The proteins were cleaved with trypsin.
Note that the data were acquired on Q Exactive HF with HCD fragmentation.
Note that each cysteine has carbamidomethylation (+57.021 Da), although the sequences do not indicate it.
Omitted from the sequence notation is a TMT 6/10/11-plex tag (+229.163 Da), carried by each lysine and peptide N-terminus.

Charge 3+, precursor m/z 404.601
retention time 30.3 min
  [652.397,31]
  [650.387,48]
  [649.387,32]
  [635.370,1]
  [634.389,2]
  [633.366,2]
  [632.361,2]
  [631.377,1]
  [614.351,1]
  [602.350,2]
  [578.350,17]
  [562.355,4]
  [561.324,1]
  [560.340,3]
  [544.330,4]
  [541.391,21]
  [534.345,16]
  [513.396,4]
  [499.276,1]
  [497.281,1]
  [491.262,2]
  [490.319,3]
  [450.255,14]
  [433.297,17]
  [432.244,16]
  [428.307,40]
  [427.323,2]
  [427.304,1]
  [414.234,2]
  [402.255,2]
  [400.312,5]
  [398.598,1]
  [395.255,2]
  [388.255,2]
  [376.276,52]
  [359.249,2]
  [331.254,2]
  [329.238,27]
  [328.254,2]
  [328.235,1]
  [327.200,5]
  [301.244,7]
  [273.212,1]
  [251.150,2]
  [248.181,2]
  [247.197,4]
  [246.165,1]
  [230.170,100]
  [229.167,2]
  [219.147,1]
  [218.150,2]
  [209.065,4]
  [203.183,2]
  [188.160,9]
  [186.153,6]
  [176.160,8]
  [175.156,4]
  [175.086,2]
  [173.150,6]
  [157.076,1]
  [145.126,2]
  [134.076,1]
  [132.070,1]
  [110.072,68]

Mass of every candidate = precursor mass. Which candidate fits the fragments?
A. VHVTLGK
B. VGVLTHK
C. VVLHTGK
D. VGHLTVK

Which one? C, VVLHTGK. The counts of b and y ions that match are 3 for A, 2 for B, 6 for C and 2 for D.

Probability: 99%
Ions assigned: 110.072 -> imm(H), 230.170 -> tag ion, 251.150 -> internal LH, 301.244 -> a1, 327.200 -> y4-H2O^2, 329.238 -> b1, 359.249 -> y1-NH3, 376.276 -> y1, 398.598 -> parent-H2O^3, 400.312 -> a2, 428.307 -> b2, 433.297 -> y2, 513.396 -> a3, 534.345 -> y3, 541.391 -> b3